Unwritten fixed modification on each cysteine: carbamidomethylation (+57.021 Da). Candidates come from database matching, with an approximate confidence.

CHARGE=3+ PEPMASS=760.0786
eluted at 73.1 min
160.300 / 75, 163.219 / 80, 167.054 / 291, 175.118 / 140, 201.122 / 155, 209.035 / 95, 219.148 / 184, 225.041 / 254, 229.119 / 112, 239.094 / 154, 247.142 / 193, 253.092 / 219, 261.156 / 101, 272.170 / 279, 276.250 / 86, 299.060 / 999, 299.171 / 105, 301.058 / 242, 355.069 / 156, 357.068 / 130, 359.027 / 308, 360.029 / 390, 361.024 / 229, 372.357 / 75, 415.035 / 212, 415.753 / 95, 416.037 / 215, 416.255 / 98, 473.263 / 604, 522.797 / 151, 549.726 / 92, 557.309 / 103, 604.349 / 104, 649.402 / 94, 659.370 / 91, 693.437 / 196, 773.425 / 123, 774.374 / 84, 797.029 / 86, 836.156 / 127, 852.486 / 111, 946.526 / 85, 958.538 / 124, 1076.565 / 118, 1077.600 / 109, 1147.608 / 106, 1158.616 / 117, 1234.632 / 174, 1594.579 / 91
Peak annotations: 175.118 y1, 272.170 y2, 1076.565 y10, 1147.608 y11, 1234.632 y12, 693.437 b7, 415.753 b8^2, 473.263 b9^2, 522.797 b10^2, 557.309 b11-H2O^2, 416.255 b8^2 iso1
Leading candidate: GRLPGIVHDVSASGATVFLEPR 90%
PTMs: none
Elemental formula: C101H164N30O30
Precursor error: -3.9 ppm
Matched intensity: 24%
Cleavages seen: 8 of 21
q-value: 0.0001

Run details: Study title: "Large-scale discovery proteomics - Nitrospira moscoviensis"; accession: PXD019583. Sample from Nitrospira moscoviensis. Conditions of this sample: run type: fraction series; strain: M-1; genome: NZ_CP011801.1; material: cells; medium: NOB mineral salts medium with nitrite; setting: membrane bioreactor, steady state; extract: soluble protein fraction, high pH reversed-phase fractionated; fraction: high pH fraction 7. The digest was prepared with trypsin. The instrument used was Q Exactive.